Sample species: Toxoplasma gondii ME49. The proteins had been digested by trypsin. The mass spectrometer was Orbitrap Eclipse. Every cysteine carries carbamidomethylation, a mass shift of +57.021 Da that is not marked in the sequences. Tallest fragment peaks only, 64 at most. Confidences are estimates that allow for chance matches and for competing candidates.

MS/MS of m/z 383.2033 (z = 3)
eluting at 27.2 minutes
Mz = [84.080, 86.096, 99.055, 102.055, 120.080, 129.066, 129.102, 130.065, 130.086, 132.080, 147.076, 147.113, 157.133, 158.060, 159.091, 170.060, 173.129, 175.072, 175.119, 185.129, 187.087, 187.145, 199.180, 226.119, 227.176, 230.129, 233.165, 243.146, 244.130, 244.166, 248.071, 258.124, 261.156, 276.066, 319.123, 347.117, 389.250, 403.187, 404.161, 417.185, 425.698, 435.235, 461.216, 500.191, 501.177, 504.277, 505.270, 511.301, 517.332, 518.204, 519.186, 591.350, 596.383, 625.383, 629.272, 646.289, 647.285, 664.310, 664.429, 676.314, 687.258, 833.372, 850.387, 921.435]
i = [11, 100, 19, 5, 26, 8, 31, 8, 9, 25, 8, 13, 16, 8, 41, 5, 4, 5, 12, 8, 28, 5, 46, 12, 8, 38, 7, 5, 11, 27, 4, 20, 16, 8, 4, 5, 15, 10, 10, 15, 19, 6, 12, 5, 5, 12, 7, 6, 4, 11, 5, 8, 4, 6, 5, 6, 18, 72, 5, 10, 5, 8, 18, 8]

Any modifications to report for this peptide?
None.

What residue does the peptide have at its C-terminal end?
The residue is lysine (K).

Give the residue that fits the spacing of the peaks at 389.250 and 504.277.
Subtraction gives 115.027, which matches the residue mass of aspartate (D) (115.027).

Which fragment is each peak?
[(84.08, "imm(K-NH3)"), (86.10, "imm(L/I)"), (129.10, "y1-H2O"), (130.09, "y1-NH3"), (147.11, "y1"), (157.13, "LA-CO internal"), (159.09, "imm(W)"), (185.13, "LA internal"), (199.18, "a2"), (227.18, "b2"), (230.13, "AW-CO internal"), (243.15, "y2-H2O"), (244.13, "y2-NH3"), (248.07, "CD-CO internal"), (258.12, "AW internal"), (261.16, "y2"), (276.07, "CD internal"), (319.12, "WC-CO internal"), (347.12, "WC internal"), (389.25, "y3"), (404.16, "CDK internal"), (417.19, "y6-NH3^2"), (425.70, "y6^2"), (461.22, "y7^2"), (504.28, "y4"), (518.20, "CDKN internal"), (647.29, "y5-NH3"), (664.31, "y5"), (850.39, "y6")]

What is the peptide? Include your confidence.
LLAWCDKNK, 99%

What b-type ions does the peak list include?
b2.

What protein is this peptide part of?
Rhoptry neck protein RON3 (RON3, S8EX30), residues 467 to 475.

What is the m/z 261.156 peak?
At m/z 261.156: y2, corresponding to the last 2 residues (NK), charge 1+.

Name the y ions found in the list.
y1, y2, y3, y4, y5, y6 and y7.